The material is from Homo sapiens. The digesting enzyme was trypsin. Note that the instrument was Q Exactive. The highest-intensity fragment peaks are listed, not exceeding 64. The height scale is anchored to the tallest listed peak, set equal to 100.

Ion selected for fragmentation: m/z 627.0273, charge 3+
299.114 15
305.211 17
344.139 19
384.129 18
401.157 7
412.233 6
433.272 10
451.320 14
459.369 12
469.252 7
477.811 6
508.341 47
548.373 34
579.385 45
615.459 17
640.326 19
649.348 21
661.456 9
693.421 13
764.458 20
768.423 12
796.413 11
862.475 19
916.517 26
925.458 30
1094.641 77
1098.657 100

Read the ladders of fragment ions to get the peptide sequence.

Taking the precursor at m/z 627.0273 with its charge of 3+, we get a neutral mass of 1878.060 Da.

Start at 19.018 (water plus a proton) and follow the y series from the C-terminus:
y1 451.320: +432.302 = K(+304.21)
y2 548.373: +97.053 = P
y3 661.456: +113.083 = L/I
Going from the last y ion to the whole peptide (MH+): 1217.61 = an unassigned stretch

b-ion ladder, read starting at the N-terminus, from a single proton (1.007):
b1 433.272: +432.265 = Q with the terminal +304.21
b3 649.348: +216.076 = possibly D + T, or E + S
b4 796.413: +147.065 = F
b5 925.458: +129.045 = E

Across the two ladders, b 925.458 to the complement of y 661.456: 293.16 = possibly H + R

These steps get as far as [TMTpro]-Q[gap 216.076]FE[gap 293.16]LPK[TMTpro], leaving the gaps open. Read L as L or I.

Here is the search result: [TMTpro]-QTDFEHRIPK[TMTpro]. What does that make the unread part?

216.076 Da is TD, whose residues add up to 216.075.
293.16 Da is HR, whose residues add up to 293.160.
Peptide mass: 1878.061 Da (calculated).

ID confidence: near certain, 99%
Fragment assignments:
433.272: b1+
451.320: y1+
477.811: y5++
548.373: y2+
649.348: b3+
661.456: y3+
768.423: a4+
796.413: b4+
925.458: b5+